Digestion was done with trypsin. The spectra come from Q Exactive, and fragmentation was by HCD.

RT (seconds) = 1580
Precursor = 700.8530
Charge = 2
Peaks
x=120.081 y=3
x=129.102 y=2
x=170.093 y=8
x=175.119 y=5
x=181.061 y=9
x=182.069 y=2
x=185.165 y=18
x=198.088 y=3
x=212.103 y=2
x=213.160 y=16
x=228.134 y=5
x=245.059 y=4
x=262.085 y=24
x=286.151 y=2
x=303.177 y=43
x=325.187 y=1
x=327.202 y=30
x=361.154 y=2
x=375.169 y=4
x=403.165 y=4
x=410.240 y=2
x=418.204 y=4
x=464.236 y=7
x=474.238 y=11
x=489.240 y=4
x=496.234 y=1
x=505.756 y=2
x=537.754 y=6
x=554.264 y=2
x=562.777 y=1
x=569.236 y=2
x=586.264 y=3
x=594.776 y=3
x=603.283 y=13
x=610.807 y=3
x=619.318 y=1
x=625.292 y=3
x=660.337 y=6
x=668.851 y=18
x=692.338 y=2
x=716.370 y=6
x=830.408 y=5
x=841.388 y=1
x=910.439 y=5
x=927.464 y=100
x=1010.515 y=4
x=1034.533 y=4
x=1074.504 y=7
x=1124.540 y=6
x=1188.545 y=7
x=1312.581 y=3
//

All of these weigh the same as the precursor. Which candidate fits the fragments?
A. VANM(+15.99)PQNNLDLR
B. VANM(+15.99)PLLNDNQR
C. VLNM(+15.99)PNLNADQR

VLNM(+15.99)PNLNADQR, labeled C.

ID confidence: 0.99
Peaks accounted for: 175.119 -> y1; 185.165 -> a2; 212.103 -> internal PN; 213.160 -> b2; 228.134 -> internal LN; 262.085 -> internal NM(+15.99); 286.151 -> y2-NH3; 303.177 -> y2; 325.187 -> internal PNL; 327.202 -> b3; 375.169 -> internal LNM(+15.99); 410.240 -> b4-CH4SO; 418.204 -> y3; 464.236 -> y8²⁺; 474.238 -> b4; 489.240 -> y4; 505.756 -> y9-CH4SO²⁺; 537.754 -> y9²⁺; 554.264 -> b5-NH3; 562.777 -> y10-CH4SO²⁺; 586.264 -> y5-NH3; 594.776 -> y10²⁺; 603.283 -> y5; 625.292 -> internal PNLNAD; 668.851 -> prec-CH4SO²⁺; 692.338 -> prec-NH3²⁺; 716.370 -> y6; 830.408 -> y7; 910.439 -> y8-NH3; 927.464 -> y8; 1034.533 -> b10-CH4SO; 1074.504 -> y9; 1124.540 -> y10-CH4SO; 1188.545 -> y10